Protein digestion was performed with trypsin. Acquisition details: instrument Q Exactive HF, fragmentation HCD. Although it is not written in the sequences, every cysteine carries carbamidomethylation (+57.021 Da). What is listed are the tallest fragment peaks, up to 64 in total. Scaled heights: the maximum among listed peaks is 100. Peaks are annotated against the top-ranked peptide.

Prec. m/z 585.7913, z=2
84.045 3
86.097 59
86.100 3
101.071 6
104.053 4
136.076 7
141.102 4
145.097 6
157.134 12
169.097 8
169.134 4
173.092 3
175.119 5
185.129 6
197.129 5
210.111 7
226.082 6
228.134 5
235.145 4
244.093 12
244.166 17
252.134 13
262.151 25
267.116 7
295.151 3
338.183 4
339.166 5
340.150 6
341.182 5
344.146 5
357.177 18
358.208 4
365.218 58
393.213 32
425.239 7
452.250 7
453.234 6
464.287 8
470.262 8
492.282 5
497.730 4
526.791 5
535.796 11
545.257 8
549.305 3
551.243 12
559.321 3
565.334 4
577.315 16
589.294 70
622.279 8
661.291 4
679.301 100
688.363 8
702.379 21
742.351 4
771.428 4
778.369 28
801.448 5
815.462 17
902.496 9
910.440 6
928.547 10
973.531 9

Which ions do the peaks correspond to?
84.045 a1; 86.097 imm(L/I); 101.071 imm(Q); 175.119 y1; 228.134 internal-VGA; 252.134 a3; 262.151 y2; 340.150 y7(2+); 365.218 a4; 393.213 b4; 464.287 a5; 492.282 b5; 549.305 b6; 551.243 y5; 622.279 y6; 661.291 y7-H2O; 679.301 y7; 778.369 y8

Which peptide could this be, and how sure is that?
  (pyro)-QPALVGASSDSR (prob. 99%)
Probably mixed in: VPATIEEIAAR [z=2] - 197.129 b2; 559.321 y5; 688.363 y6; 801.448 y7; 902.496 y8; 973.531 y9